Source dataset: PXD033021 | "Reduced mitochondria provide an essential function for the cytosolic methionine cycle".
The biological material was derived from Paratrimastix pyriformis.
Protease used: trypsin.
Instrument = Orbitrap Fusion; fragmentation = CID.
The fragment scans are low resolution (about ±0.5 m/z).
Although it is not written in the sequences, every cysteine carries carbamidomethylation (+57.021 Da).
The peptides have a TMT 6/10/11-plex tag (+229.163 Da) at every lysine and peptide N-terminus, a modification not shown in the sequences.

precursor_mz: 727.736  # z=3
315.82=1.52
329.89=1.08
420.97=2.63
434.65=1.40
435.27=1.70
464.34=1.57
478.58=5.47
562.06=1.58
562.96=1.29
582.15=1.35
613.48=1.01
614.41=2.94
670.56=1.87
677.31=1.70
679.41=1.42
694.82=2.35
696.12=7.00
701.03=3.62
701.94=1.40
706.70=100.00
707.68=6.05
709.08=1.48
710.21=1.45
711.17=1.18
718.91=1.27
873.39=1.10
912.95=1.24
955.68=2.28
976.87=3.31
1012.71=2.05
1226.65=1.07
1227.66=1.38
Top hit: KAPLSPASQM[Oxidation]MQYVR [80%]; else KAPLSPASQMM[Oxidation]QYVR [5%]
Organism: Paratrimastix pyriformis | Measured neutral mass: 2180.186 Da
Interpreted peaks (best match): 478.58 b5++, 696.12 y5, 955.68 b5